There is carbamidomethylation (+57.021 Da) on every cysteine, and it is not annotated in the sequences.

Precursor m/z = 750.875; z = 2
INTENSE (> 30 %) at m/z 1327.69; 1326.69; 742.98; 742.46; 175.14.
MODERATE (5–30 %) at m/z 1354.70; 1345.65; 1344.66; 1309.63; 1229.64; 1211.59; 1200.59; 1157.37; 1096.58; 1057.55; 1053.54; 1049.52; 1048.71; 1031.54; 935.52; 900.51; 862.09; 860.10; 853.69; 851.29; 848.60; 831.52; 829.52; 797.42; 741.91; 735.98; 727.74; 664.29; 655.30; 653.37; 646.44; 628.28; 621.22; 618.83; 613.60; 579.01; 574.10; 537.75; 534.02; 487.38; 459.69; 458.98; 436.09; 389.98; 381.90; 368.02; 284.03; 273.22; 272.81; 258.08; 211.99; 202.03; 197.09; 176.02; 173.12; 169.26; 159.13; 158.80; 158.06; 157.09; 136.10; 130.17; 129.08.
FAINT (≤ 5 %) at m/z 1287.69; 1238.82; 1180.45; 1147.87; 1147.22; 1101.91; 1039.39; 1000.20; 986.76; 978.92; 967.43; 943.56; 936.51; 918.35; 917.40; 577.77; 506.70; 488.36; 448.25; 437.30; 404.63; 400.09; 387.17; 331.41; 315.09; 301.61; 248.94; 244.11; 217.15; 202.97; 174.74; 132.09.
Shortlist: {"RGSFSEALSLYDR": 0.99}
Molecular formula: C65H101N19O22
Calculated mass: 1499.7369 Da
Cleavages seen: 10 of 12
Residues whose order the peaks leave open: S5-E6, A7-L8
Peaks accounted for: 175.14 (y1 +R); 653.37 (y5); 1053.54 (y9); 1200.59 (y10 +F); 1287.69 (y11 +S); 1344.66 (y12 +G); 448.25 (b4); 664.29 (b6 +SE); 848.60 (b8 +AL); 935.52 (b9 +S); 1048.71 (b10 +L); 1211.59 (b11 +Y); 1326.69 (b12 +D); 1327.69 (y12-NH3); 197.09 (b2-NH3); 646.44 (b6-H2O); 831.52 (b8-NH3); 917.40 (b9-H2O); 1031.54 (b10-NH3); 1309.63 (b12-NH3); 129.08 (a1); 741.91 (parent-H2O++); 136.10 (immonium Y); 936.51 (b9 iso1); 1049.52 (b10 iso1); 1345.65 (y12 iso1)

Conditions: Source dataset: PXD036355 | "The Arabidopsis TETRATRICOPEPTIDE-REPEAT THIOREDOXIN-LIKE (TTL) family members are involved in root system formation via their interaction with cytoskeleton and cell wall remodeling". The sample originates from Arabidopsis thaliana. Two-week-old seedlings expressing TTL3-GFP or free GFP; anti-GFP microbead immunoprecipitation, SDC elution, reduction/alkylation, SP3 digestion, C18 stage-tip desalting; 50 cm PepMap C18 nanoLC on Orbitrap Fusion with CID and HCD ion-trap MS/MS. Recorded for this sample: material: seedlings (2-week-old); extract: anti-GFP immunoprecipitate. Enzyme: trypsin. The instrument was Orbitrap Fusion. MS2 resolution: low (0.5 m/z tolerance).